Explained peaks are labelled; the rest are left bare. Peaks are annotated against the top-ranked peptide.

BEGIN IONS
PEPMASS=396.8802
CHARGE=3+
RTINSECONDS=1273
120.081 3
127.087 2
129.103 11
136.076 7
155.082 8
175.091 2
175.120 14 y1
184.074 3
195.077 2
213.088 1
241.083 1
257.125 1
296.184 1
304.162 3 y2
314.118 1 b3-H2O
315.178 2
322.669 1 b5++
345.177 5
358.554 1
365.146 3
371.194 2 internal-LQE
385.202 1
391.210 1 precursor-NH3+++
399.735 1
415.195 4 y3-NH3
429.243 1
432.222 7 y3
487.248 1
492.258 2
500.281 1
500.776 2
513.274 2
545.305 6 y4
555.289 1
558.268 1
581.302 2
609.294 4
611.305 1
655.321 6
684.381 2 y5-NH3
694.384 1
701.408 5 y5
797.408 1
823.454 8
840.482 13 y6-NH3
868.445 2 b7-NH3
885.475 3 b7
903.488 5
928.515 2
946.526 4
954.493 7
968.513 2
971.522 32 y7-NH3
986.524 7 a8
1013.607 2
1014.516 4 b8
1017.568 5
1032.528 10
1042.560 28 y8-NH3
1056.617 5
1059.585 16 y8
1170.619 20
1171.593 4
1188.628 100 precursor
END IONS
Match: EAMRRLQER
Posterior probability: 0.99
Alternative assignments: nothing close
Modifications: none | Elemental formula: C47H85N19O15S | Precursor error: -0.5 ppm | Bonds covered: 6 of 8 | Protein: Aldehyde dehydrogenase family 16 member A1 (ALDH16A1, Q8IZ83) | Observed mass: 1187.619 Da | Residues whose order the peaks leave open: A2-R4

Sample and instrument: Origin (species): Homo sapiens. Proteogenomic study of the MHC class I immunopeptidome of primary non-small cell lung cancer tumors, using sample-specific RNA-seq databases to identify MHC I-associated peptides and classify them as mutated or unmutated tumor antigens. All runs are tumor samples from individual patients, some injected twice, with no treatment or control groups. The sample: material: lung tumor tissue; clinical group: non-small cell lung carcinoma; extract: MHC class I immunoprecipitation (W6/32), eluted peptides. Enzyme: none (no digestion step). Mass spectrometer: orbitrap.